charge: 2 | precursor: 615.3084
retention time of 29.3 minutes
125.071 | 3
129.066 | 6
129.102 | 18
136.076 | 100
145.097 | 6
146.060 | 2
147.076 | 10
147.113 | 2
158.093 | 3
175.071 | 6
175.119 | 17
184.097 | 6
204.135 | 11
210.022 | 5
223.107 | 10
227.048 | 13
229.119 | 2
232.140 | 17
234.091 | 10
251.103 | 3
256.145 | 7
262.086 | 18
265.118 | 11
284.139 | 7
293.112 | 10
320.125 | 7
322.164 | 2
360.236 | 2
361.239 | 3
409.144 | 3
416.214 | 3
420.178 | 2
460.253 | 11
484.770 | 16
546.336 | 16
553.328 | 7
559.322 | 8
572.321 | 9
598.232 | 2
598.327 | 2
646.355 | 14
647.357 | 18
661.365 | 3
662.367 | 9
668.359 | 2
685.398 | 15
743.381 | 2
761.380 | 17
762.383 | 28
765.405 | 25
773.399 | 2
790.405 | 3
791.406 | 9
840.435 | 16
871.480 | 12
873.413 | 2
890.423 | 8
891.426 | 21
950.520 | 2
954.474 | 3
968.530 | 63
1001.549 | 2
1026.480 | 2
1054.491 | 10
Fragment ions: 968.53 y8, 765.41 internal PWLRPD, 262.09 b2, 129.10 y1-H2O, 484.77 y8^2+, 685.40 y6, 871.48 y7, 204.14 y2, 234.09 a2, 572.32 y5, 553.33 internal PWLR, 416.21 y4, 1026.48 b8, 950.52 y8-H2O, 147.11 y1
Best hit: TC(+57.02)PWLRPDGK
Confidence: secure
Modifications: carbamidomethylation on C2 | Chemical formula: C54H84N16O15S | Precursor mass error: -0.0 ppm | Bonds covered: 7 of 9 | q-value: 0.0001 | Neutral mass: 1228.602 Da | Order taken from the database: T1-C2, P7-D8

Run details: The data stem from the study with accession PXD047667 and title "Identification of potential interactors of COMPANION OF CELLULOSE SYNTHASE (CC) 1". The biological material was derived from Arabidopsis thaliana. Sample details: material: seedlings; time: 10 days growth; medium: liquid half-strength Murashige and Skoog with 1% sucrose; extract: microsomal fraction, anti-GFP immunoprecipitation. Cleaved with trypsin. Mass spectrometer Q Exactive HF, fragmentation HCD.